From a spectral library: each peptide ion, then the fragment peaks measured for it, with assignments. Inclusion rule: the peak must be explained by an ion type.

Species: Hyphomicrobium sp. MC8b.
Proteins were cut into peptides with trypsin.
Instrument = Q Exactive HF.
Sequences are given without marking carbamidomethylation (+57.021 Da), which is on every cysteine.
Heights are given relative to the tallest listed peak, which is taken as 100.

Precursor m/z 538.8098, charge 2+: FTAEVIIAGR
84.045 4 imm. E-H2O
86.097 100 imm. L/I
102.055 4 imm. E
112.087 6 imm. R-NH3
120.081 79 imm. F
145.097 4 int TA-CO
158.093 12 y(1)-NH3
173.092 8 int TA
175.119 34 y(1)
201.087 9 int AE
221.128 24 a(2)
231.113 30 b(2)-H2O
249.123 10 b(2)
286.150 7 y(3)-NH3
300.155 12 int AEV
302.146 9 b(3)-H2O
303.175 11 y(3)
416.260 15 y(4)
529.346 26 y(5)
628.413 22 y(6)
757.453 18 y(7)
828.492 33 y(8)
929.540 7 y(9)
Certainty: near certain, 99%